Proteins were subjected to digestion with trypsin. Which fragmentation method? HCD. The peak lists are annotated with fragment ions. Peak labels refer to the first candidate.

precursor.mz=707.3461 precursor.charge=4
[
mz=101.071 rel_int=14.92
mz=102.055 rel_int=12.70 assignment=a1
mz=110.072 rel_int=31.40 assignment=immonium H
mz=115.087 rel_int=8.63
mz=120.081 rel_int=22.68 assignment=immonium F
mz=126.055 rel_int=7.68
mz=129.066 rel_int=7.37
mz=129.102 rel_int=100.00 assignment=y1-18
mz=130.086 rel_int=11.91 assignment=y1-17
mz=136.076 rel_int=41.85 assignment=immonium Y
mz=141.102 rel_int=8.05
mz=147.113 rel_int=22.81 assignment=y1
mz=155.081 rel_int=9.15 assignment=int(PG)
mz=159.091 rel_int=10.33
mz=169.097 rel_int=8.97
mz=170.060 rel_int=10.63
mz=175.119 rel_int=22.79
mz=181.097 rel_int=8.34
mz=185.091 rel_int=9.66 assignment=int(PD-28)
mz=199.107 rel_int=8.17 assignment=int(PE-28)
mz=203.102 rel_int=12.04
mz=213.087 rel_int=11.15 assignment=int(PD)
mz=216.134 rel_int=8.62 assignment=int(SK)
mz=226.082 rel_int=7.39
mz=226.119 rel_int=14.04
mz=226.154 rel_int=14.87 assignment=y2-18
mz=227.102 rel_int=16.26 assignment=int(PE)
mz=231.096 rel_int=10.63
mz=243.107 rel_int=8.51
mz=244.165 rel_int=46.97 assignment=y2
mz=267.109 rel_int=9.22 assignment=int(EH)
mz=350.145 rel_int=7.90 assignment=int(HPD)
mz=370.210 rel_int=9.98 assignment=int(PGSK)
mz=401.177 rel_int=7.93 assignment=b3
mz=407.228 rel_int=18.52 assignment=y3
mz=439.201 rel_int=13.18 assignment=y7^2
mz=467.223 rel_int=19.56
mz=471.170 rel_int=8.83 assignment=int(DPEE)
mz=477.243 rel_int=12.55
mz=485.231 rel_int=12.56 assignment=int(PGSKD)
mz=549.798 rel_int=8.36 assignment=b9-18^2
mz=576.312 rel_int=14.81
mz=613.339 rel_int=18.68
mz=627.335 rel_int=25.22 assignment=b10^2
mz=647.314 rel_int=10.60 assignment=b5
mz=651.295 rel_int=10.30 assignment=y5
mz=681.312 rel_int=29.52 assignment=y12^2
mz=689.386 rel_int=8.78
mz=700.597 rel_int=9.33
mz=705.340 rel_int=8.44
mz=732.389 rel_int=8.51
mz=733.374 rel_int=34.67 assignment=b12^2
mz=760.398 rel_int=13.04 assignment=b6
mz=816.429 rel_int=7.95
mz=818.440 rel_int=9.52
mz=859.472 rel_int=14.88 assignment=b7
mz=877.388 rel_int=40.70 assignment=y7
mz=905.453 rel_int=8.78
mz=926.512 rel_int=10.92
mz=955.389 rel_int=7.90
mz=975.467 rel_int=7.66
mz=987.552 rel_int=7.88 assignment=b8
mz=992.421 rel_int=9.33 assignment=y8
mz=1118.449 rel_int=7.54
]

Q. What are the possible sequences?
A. ERDVFLVKEHPDPGSKDPEEDYPK (secure, 99%)

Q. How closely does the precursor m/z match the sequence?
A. The calculated m/z equals 707.3450; accordingly, the error equals +1.6 ppm.